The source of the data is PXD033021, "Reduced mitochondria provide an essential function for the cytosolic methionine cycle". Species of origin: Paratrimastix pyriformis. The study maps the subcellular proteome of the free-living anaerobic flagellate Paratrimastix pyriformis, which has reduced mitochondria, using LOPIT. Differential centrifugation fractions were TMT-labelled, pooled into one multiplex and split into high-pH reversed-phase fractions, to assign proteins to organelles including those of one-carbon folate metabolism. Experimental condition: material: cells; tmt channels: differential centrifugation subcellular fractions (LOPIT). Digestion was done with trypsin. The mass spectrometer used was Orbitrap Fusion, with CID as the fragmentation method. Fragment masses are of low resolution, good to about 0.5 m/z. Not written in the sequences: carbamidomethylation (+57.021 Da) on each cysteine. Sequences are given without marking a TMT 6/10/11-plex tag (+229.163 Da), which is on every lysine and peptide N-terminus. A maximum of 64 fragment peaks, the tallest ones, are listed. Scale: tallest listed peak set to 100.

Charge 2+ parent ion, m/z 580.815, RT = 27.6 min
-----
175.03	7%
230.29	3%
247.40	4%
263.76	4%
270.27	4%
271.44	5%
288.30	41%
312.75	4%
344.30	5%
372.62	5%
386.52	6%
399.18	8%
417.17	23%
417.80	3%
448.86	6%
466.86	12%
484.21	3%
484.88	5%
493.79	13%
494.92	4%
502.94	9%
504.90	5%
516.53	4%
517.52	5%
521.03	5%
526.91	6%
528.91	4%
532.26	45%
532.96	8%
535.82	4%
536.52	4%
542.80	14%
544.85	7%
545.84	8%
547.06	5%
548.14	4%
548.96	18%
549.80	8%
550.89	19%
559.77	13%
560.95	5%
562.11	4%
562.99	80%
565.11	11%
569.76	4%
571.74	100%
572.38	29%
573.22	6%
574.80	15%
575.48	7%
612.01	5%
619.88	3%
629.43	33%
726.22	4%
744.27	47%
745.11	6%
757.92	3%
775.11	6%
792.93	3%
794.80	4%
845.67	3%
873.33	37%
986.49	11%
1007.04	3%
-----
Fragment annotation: 175.03 = y1 +R; 288.30 = y2 +I; 417.17 = y3 +E; 532.26 = y4 +D; 629.43 = b3 +RQD; 744.27 = b4 +D; 873.33 = b5 +E; 986.49 = b6 +I; 493.79 = b6++; 399.18 = y3-H2O; 571.74 = p-H2O++; 745.11 = b4 isotope
Ranked matches:
#1 RQDDEIR: fairly confident
Modifications: only the fixed ones
Bond coverage: 4 of 6
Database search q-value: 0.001
From protein: Dynein assembly factor 3 (PAPYR_8006, A0ABQ8UBP4)
Location: 571-577
Taxon: Paratrimastix pyriformis
Precursor neutral mass: 1159.615 Da